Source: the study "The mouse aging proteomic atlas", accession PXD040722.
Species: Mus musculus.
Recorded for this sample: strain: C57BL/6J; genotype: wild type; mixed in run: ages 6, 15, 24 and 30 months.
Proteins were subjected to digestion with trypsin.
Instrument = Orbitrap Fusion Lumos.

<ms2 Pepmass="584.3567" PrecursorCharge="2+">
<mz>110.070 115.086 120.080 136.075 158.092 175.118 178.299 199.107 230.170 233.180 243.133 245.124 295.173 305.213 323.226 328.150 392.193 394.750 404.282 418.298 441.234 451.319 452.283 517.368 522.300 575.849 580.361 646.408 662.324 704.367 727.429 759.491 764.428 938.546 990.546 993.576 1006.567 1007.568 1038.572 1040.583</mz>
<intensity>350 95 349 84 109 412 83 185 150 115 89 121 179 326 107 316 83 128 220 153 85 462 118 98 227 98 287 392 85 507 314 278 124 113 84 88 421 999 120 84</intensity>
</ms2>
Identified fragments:
- y1 +R, 175.118
- y4 +LFS, 522.300
- y6 +LE, 764.428
- b1 +(+304.21)-V, 404.282
- b2 +L, 517.368
- b3 +E, 646.408
- b4 +L, 759.491
- y1-NH3, 158.092
- y2-NH3, 245.124
- y3-NH3, 392.193
- immonium F, 120.080
- tag ion, 305.213
Assignment: (+304.21)-VLELFSR
Confidence in the match: 95%
Calculated monoisotopic mass: 1166.6984 Da
Mass error: +0.4 ppm
Share of listed intensity explained: 32%
Cleavages seen: 5 of 6
Neutral mass: 1166.699 Da
Residues the ladder does not order: F5-S6